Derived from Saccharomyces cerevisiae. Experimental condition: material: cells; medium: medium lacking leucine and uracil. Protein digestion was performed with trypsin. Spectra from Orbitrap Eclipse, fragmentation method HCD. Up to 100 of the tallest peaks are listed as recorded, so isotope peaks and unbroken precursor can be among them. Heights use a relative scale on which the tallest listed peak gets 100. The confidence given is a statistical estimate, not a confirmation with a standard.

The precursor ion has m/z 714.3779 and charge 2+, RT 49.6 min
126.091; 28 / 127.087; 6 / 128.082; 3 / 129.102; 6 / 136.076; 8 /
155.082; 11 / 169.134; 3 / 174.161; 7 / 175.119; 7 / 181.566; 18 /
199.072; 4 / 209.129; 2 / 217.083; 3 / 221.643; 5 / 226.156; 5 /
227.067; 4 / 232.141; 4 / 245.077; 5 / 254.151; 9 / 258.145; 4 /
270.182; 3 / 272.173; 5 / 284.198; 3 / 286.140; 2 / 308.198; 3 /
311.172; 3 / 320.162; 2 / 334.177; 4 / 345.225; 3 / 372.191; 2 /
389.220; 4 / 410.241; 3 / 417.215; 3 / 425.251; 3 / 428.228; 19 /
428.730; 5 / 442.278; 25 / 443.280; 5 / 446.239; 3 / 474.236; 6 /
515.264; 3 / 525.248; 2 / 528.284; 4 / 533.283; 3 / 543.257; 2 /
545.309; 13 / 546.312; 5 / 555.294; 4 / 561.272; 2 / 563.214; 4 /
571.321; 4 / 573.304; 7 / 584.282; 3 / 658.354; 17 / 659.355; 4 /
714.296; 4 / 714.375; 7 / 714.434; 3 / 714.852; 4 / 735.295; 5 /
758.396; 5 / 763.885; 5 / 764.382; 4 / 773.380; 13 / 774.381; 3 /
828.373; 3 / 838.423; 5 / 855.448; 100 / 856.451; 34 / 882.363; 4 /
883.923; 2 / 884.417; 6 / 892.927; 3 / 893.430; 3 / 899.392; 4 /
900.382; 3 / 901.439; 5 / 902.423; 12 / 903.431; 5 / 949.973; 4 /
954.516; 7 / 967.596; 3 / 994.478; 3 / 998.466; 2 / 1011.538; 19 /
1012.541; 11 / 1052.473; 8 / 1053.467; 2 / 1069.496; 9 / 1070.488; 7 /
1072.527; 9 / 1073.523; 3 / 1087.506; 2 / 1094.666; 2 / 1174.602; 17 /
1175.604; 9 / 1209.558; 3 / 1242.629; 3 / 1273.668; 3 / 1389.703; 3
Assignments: 127.087 = a2, 136.076 = Y immonium, 155.082 = b2, 175.119 = y1, 226.156 = a3, 254.151 = b3, 272.173 = y2, 320.162 = int VYG, 389.220 = a4, 417.215 = b4, 428.228 = y8^2, 428.730 = y8^2 13C, 446.239 = a5, 474.236 = b5, 533.283 = y5, 545.309 = a6, 546.312 = a6 13C, 555.294 = b6-H2O, 573.304 = b6, 584.282 = int PPQGGF, 714.375 = prec^2, 758.396 = y7, 838.423 = y8-NH3, 855.448 = y8, 856.451 = y8 13C, 954.516 = y9, 1011.538 = y10, 1012.541 = y10 13C, 1174.602 = y11, 1175.604 = y11 13C, 1273.668 = y12
Match: GPVYGVPPQGGFPR, probability 99%
Formula: C67H98N18O17
Backbone bonds with an ion: 9 of 13
Source protein: Polyadenylate-binding protein, cytoplasmic and nuclear (PAB1, P04147)
Species: Saccharomyces cerevisiae
Precursor neutral mass: 1426.741 Da
Termini: one end was not made by the enzyme
Order not fixed by the main ion series: G1-P2, P8-Q9, G10-F12